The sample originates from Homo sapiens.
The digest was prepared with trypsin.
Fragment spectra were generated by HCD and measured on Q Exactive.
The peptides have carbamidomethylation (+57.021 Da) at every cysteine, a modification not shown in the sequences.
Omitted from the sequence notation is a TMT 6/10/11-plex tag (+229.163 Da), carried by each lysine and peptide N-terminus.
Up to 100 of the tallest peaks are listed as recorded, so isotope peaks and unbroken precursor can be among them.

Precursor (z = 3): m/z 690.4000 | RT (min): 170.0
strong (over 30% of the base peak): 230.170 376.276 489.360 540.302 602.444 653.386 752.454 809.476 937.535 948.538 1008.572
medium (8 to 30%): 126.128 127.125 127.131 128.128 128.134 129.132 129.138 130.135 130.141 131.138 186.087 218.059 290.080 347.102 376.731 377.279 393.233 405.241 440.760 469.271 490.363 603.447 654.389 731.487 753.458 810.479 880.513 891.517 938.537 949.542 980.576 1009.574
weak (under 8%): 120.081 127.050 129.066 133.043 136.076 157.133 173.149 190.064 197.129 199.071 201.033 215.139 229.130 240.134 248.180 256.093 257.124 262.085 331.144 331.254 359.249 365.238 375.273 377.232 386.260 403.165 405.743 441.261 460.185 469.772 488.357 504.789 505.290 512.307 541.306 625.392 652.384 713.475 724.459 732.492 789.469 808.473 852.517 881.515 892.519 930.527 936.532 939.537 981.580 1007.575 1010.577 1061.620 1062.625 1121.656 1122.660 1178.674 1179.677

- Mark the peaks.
  imm F: 120.081
reporter ion: 126.128
reporter ion: 127.125
reporter ion: 127.131
reporter ion: 128.128
reporter ion: 128.134
internal-GA: 129.066
reporter ion: 129.132
reporter ion: 129.138
reporter ion: 130.135
reporter ion: 130.141
reporter ion: 131.138
imm C(cam): 133.043
imm Y: 136.076
internal-GAG: 186.087
internal-GC-28: 190.064
internal-GC: 218.059
intact tag: 230.170
internal-GAGA: 257.124
internal-CE-28: 262.085
internal-CE: 290.080
internal-IGC: 331.144
internal-GCE: 347.102
y1-17: 359.249
a1: 365.238
y1: 376.276
y1 13C: 377.279
b1: 393.233
internal-CEL: 403.165
internal-IGCE: 460.185
y2: 489.360
y2 13C: 490.363
a2: 512.307
b2: 540.302
b2 13C: 541.306
y3: 602.444
y3 13C: 603.447
a3: 625.392
b3: 653.386
b3 13C: 654.389
y4-18: 713.475
a4: 724.459
y4: 731.487
y4 13C: 732.492
b4: 752.454
b4 13C: 753.458
b5: 809.476
b5 13C: 810.479
a6: 852.517
b6: 880.513
b6 13C: 881.515
y5: 891.517
y5 13C: 892.519
y6-18: 930.527
b7: 937.535
b7 13C: 938.537
b7 13C2: 939.537
y6: 948.538
y6 13C: 949.542
a8: 980.576
a8 13C: 981.580
b8: 1008.572
b8 13C: 1009.574
b8 13C2: 1010.577
y7: 1061.620
y7 13C: 1062.625
b9: 1121.656
b9 13C: 1122.660
b10: 1178.674
b10 13C: 1179.677

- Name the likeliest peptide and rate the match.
  YFLVGAGAIGCELLK - very high

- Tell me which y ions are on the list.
  y1, y2, y3, y4, y5, y6 and y7.

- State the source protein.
  Ubiquitin-like modifier-activating enzyme 1 (UBA1, P22314), residues 471 to 485.

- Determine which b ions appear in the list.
  b1, b2, b3, b4, b5, b6, b7, b8, b9 and b10.